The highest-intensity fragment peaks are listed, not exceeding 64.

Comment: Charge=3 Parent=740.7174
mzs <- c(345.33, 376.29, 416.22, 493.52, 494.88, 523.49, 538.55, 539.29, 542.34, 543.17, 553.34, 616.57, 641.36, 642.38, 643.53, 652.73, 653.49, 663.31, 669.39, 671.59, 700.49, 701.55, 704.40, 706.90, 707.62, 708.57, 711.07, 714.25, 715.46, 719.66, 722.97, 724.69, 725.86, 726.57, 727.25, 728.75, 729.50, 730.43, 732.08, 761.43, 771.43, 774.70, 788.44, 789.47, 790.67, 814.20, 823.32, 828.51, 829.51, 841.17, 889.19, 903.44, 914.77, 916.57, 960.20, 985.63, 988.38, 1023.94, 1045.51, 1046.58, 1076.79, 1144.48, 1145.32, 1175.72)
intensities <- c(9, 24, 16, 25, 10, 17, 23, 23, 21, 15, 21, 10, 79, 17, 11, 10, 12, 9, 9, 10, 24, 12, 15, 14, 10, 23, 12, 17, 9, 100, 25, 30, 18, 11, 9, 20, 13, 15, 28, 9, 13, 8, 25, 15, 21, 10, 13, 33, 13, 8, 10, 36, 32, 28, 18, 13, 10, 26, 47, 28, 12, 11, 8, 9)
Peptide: (tmt)-QALVFQC(cam)VGC(cam)GAFHLQR
Reliability: near certain, 99%
Monoisotopic mass: 2219.1295 Da | Matched intensity: 40% | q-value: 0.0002 | Protein match: tRNA (guanine(26)-N(2))-dimethyltransferase (TRMT1, Q9NXH9)
Matched peaks: 416.22 [y3], 553.34 [y4], 700.49 [y5], 771.43 [y6], 828.51 [y7], 494.88 [y8++], 1045.51 [y9], 523.49 [y9++], 652.73 [y11++], 790.67 [y13++], 542.34 [b3], 641.36 [b4], 788.44 [b5], 916.57 [b6], 1175.72 [b8], 903.44 [b14++], 642.38 [b4 isotope], 701.55 [y5 isotope], 789.47 [b5 isotope], 829.51 [y7 isotope], 1046.58 [y9 isotope]

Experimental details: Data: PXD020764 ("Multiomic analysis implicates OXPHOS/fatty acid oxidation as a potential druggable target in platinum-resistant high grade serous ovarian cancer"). In terms of species, the sample is from Homo sapiens. Recorded for this sample: material: cells; health: high grade serous ovarian cancer; extract: acetyl-lysine peptide enrichment (acetylome); multiplexed conditions: cell line pairs (platinum-sensitive and resistant), carboplatin 8 h, 24 h or vehicle, plus bridge channel. The protease used was trypsin. The fragmentation method was CID, and the measurements were made on Orbitrap Fusion. Fragment masses are of low resolution, good to about 0.5 m/z.